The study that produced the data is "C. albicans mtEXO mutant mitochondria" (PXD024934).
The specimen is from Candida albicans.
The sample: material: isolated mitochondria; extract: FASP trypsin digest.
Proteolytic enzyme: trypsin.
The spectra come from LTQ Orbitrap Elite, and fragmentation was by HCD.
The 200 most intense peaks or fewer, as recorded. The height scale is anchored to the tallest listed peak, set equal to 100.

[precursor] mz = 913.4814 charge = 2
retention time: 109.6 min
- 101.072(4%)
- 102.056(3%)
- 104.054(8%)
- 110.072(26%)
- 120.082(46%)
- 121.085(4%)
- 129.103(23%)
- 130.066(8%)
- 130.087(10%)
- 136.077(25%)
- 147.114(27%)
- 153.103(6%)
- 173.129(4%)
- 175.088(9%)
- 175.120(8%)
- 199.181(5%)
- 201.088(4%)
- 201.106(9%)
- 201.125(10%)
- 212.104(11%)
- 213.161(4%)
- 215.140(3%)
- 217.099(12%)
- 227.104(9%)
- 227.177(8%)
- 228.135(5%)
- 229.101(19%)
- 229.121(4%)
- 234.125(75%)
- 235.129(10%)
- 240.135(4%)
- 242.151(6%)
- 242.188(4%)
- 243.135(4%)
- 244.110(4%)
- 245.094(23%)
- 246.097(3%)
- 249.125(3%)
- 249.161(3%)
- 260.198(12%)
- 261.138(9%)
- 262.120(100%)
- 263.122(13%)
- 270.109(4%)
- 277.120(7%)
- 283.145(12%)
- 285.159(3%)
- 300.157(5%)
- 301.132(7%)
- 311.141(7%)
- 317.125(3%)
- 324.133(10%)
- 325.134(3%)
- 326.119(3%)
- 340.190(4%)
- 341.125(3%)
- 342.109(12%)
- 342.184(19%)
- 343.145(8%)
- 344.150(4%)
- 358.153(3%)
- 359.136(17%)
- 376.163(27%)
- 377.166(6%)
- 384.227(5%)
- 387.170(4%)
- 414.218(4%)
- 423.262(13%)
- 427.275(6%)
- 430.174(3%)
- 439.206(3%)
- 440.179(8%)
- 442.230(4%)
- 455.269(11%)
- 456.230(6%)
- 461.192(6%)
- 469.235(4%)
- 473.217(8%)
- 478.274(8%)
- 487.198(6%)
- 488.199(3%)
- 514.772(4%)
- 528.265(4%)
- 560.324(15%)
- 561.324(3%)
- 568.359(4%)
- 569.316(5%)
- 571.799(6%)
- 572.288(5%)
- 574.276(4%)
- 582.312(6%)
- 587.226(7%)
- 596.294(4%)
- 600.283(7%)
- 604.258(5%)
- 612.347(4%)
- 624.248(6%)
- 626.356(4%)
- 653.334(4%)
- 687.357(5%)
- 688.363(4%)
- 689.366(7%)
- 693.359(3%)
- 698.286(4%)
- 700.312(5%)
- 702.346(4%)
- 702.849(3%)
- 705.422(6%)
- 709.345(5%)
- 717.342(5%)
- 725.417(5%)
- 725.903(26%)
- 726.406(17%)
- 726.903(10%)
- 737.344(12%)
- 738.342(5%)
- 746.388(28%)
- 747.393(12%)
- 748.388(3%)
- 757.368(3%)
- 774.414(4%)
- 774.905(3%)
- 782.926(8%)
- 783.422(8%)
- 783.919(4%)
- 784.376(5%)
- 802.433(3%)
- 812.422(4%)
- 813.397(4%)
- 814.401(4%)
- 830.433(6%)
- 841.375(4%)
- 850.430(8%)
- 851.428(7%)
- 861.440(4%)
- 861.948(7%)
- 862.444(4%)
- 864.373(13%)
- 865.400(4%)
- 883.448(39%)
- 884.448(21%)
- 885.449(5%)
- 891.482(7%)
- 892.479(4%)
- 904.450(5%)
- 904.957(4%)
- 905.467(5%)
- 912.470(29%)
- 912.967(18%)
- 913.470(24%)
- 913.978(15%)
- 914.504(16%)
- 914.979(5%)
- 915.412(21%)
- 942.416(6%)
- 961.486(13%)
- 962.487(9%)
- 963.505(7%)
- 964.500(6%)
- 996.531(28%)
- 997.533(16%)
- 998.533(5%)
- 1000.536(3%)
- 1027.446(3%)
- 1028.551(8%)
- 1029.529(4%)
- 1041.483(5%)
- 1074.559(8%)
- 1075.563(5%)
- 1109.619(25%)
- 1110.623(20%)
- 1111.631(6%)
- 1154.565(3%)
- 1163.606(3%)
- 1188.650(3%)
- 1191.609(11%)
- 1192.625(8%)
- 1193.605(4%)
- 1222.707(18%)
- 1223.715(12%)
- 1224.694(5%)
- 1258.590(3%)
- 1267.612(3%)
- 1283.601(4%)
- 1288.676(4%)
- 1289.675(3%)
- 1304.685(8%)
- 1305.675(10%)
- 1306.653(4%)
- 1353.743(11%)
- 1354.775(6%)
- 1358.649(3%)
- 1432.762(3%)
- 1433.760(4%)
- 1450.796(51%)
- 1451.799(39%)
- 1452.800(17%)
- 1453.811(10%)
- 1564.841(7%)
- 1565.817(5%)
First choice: NFNPMLLLHGEHYLK, probability 0.99
Formula: C85H128N22O21S | Calculated mass: 1824.9345 Da | Intensity explained: 62% | Bond coverage: 13 of 14 | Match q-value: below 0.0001 | Protein: Peroxisomal hydratase-dehydrogenase-epimerase (FOX2, A0A1D8PJ13) | Location: 691-705 | Taxon: Candida albicans | Measured neutral mass: 1824.948 Da
Peak identities:
147.114,y1
260.198,y2
423.262,y3
560.324,y4
689.366,y5
746.388,y6
883.448,y7
442.230,y7++
996.531,y8
1109.619,y9
1222.707,y10
1353.743,y11
1450.796,y12
725.903,y12++
1564.841,y13
782.926,y13++
262.120,b2
376.163,b3
473.217,b4
604.258,b5
717.342,b6
830.433,b7
702.346,b12++
129.103,y1-H2O
130.087,y1-NH3
242.188,y2-H2O
1433.760,y12-NH3
774.414,y13-NH3++
244.110,b2-H2O
245.094,b2-NH3
358.153,b3-H2O
359.136,b3-NH3
587.226,b5-NH3
700.312,b6-NH3
812.422,b7-H2O
813.397,b7-NH3
234.125,a2
802.433,a7
199.181,internal LL-CO
201.106,internal PM-CO
212.104,internal NP
227.177,internal LL
229.101,internal PM
301.132,internal HY
324.133,internal HGE
342.184,internal PML
343.145,internal NPM
414.218,internal HYL
430.174,internal EHY
455.269,internal PMLL
456.230,internal NPML
461.192,internal HGEH
487.198,internal GEHY
568.359,internal PMLLL
102.056,immonium E
104.054,immonium M
110.072,immonium H
120.082,immonium F
136.077,immonium Y
121.085,immonium F 13C
235.129,a2 13C
246.097,b2-NH3 13C
263.122,b2 13C
325.134,internal HGE 13C
344.150,internal NPM 13C
377.166,b3 13C
488.199,internal GEHY 13C
561.324,y4 13C
702.849,b12++ 13C
726.406,y12++ 13C
726.903,y12++ 13C2
747.393,y6 13C
783.422,y13++ 13C
783.919,y13++ 13C2
814.401,b7-NH3 13C
884.448,y7 13C
885.449,y7 13C2
997.533,y8 13C
998.533,y8 13C2
1110.623,y9 13C
1111.631,y9 13C2
1223.715,y10 13C
1451.799,y12 13C
1452.800,y12 13C2
1453.811,y12 13C3